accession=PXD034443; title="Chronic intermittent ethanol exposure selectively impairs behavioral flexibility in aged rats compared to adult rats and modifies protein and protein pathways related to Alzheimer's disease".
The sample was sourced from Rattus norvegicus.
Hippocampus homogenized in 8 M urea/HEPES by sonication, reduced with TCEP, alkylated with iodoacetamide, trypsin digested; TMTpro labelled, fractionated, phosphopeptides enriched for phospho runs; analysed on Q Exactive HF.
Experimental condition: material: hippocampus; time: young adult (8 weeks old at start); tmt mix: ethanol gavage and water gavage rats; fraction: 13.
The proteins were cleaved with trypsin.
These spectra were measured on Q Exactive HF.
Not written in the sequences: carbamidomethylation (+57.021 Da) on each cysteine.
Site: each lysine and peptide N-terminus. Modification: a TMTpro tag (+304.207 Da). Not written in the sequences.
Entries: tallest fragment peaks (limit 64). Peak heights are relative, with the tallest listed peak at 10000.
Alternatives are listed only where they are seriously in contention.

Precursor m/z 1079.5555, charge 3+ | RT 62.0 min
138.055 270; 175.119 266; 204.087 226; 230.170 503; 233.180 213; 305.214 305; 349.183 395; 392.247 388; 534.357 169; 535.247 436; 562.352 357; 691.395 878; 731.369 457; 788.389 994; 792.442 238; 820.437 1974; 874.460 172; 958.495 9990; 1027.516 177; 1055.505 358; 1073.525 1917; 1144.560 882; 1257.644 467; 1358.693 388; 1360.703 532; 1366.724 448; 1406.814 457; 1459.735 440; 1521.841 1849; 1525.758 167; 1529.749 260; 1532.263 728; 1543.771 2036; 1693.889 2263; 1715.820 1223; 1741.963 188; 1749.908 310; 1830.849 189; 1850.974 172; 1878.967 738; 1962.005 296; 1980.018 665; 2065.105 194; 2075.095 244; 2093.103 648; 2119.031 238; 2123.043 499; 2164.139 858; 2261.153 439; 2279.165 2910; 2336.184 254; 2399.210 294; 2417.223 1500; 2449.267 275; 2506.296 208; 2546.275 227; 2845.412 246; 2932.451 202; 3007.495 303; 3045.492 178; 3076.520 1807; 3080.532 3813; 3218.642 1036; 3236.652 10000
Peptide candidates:
1) SGLEEPGKDGDGQTLAN(+0.98)GLGPVGESSR [confident, 99%]
Modifications: deamidation on N17; Elemental formula: C123[13C]14H224N34[15N]4O51; Calculated monoisotopic mass: 3235.6454 Da; Error: -0.2 ppm; Bond coverage: 18 of 26
Assignments:
y1	175.119
tag ion	305.214
y3	349.183
b1	392.247
a3	534.357
y5	535.247
b3	562.352
b4	691.395
y7	731.369
y8	788.389
a5	792.442
b5	820.437
internal-PGKDGD	874.460
y10	958.495
y11-H2O	1055.505
y11	1073.525
y12	1144.560
y13	1257.644
y14	1358.693
b8	1406.814
b9	1521.841
y16-H2O	1525.758
y16	1543.771
b11	1693.889
y18	1715.820
y19	1830.849
a13	1850.974
b13	1878.967
b14-H2O	1962.005
b14	1980.018
a15	2065.105
b15-H2O	2075.095
b15	2093.103
b16	2164.139
b17-H2O	2261.153
b17	2279.165
b18	2336.184
y22-H2O	2399.210
y22	2417.223
b19	2449.267
b20	2506.296
y23	2546.275
y26	2845.412
b26-NH3	3045.492
parent	3236.652